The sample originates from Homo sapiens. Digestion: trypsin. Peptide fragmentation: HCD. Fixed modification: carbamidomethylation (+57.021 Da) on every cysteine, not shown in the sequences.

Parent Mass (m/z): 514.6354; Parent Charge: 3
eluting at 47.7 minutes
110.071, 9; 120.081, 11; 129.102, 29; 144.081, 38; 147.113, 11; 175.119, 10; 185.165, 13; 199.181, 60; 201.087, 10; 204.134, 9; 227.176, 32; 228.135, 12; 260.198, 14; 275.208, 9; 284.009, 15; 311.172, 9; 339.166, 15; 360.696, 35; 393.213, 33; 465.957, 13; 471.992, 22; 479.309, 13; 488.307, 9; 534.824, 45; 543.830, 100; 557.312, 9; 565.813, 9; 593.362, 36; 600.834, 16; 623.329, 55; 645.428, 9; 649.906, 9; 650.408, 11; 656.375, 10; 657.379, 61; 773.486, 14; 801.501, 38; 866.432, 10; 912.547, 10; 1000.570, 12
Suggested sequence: ENLVEALQELKKK
Est. probability: 0.99
Also possible: none
Mods: none
Error: +1.2 ppm
Bonds covered: 8 of 12
Matched peaks:
110.071, 9 (?); 120.081, 11 (?); 129.102, 29 (y1-H2O); 144.081, 38 (?); 147.113, 11 (y1); 175.119, 10 (?); 185.165, 13 (?); 199.181, 60 (?); 201.087, 10 (?); 204.134, 9 (?); 227.176, 32 (?); 228.135, 12 (?); 260.198, 14 (?); 275.208, 9 (y2); 284.009, 15 (?); 311.172, 9 (?); 339.166, 15 (b3-H2O); 360.696, 35 (?); 393.213, 33 (?); 465.957, 13 (?); 471.992, 22 (?); 479.309, 13 (y8++); 488.307, 9 (?); 534.824, 45 (y9-H2O++); 543.830, 100 (y9++); 557.312, 9 (?); 565.813, 9 (?); 593.362, 36 (y10++); 600.834, 16 (?); 623.329, 55 (?); 645.428, 9 (y5); 649.906, 9 (y11++); 650.408, 11 (y11++ isotope); 656.375, 10 (?); 657.379, 61 (?); 773.486, 14 (y6); 801.501, 38 (?); 866.432, 10 (?); 912.547, 10 (?); 1000.570, 12 (?)